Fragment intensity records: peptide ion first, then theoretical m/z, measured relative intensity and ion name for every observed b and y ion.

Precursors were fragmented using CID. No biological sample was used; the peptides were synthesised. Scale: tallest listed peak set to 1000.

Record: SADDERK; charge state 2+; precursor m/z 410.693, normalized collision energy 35
147.113 : 145 y(1)
159.076 : 263 b(2)
274.103 : 266 b(3)
274.145 : 266 y(4)^2
303.214 : 466 y(2)
331.659 : 1000 y(5)^2
367.177 : 535 y(6)^2
389.130 : 499 b(4)
432.257 : 331 y(3)
518.173 : 153 b(5)
547.283 : 388 y(4)
662.310 : 697 y(5)
674.274 : 177 b(6)
733.348 : 15 y(6)

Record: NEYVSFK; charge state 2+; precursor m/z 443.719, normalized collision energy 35
147.113 : 46 y(1)
244.093 : 415 b(2)
294.181 : 86 y(2)
322.176 : 11 y(5)^2
381.213 : 461 y(3)
386.697 : 80 y(6)^2
407.156 : 300 b(3)
480.282 : 425 y(4)
506.225 : 110 b(4)
593.257 : 29 b(5)
643.345 : 1000 y(5)
740.325 : 53 b(6)
772.388 : 153 y(6)

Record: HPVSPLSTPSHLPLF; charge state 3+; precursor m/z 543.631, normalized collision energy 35
166.086 : 42 y(1)
211.113 : 1 b(4)^2
235.119 : 3 b(2)
259.640 : 3 b(5)^2
279.170 : 4 y(2)
316.182 : 7 b(6)^2
357.203 : 1 y(6)^2
359.698 : 7 b(7)^2
376.223 : 26 y(3)
405.729 : 50 y(7)^2
410.222 : 8 b(8)^2
421.219 : 3 b(4)
456.253 : 15 y(8)^2
458.748 : 1 b(9)^2
489.307 : 13 y(4)
499.769 : 20 y(9)^2
502.264 : 2 b(10)^2
518.272 : 2 b(5)
570.793 : 5 b(11)^2
604.837 : 1 y(11)^2
626.366 : 3 y(5)
627.336 : 83 b(12)^2
631.356 : 16 b(6)
648.353 : 1 y(12)^2
675.862 : 22 b(13)^2
713.398 : 3 y(6)
718.388 : 8 b(7)
732.404 : 1000 b(14)^2
746.414 : 2 y(14)^2
810.451 : 60 y(7)
819.436 : 18 b(8)
911.499 : 5 y(8)
998.531 : 9 y(9)

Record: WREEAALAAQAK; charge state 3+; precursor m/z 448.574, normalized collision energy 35
147.113 : 9 y(1)
172.097 : 1 b(2)^2
173.608 : 2 y(3)^2
209.126 : 3 y(4)^2
218.150 : 15 y(2)
244.645 : 77 y(5)^2
301.140 : 373 b(4)^2
301.187 : 373 y(6)^2
336.659 : 128 b(5)^2
336.706 : 128 y(7)^2
343.188 : 22 b(2)
346.208 : 58 y(3)
372.177 : 230 b(6)^2
372.224 : 230 y(8)^2
417.246 : 559 y(4)
428.719 : 1000 b(7)^2
464.238 : 335 b(8)^2
472.230 : 22 b(3)
488.283 : 965 y(5)
499.756 : 101 b(9)^2
501.267 : 8 y(10)^2
563.786 : 28 b(10)^2
579.317 : 38 y(11)^2
599.304 : 35 b(11)^2
601.273 : 359 b(4)
601.367 : 359 y(6)
672.310 : 142 b(5)
672.404 : 142 y(7)
743.347 : 302 b(6)
743.441 : 302 y(8)
856.431 : 57 b(7)
872.484 : 1 y(9)
927.468 : 3 b(8)
998.505 : 1 b(9)

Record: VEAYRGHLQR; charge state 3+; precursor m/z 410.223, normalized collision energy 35
175.119 : 12 y(1)
208.634 : 3 y(3)^2
229.118 : 156 b(2)
277.164 : 4 y(4)^2
300.155 : 13 b(3)
303.178 : 11 y(2)
305.675 : 3 y(5)^2
310.164 : 5 b(5)^2
407.204 : 1 b(7)^2
416.262 : 26 y(3)
463.219 : 2 b(4)
463.746 : 13 b(8)^2
465.257 : 115 y(7)^2
500.775 : 1000 y(8)^2
527.775 : 9 b(9)^2
553.320 : 2 y(4)
565.297 : 358 y(9)^2
610.342 : 4 y(5)
619.320 : 1 b(5)
676.341 : 1 b(6)
813.400 : 2 b(7)
926.484 : 1 b(8)